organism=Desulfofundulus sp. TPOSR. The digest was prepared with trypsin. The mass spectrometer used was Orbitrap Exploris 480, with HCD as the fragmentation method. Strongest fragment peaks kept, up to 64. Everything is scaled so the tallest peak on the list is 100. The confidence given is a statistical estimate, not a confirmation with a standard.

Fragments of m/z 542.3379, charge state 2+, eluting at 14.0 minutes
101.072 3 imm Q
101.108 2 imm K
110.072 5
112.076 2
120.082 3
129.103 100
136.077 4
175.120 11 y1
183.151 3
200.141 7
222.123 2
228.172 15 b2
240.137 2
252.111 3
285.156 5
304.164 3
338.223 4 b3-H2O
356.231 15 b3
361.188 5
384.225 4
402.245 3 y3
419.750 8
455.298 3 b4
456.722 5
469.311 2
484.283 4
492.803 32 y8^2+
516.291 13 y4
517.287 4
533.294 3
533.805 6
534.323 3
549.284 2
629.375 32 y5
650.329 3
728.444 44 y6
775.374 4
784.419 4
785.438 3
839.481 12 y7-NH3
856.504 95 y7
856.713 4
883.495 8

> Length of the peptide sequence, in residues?
The peptide has 9 residues.

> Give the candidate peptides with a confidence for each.
1) VKQVLNNLR, 99%

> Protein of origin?
methylmalonyl-CoA mutase (SAMN02745219_00420, A0A1M6BJS7, Desulfofundulus thermosubterraneus), residues 505 to 513.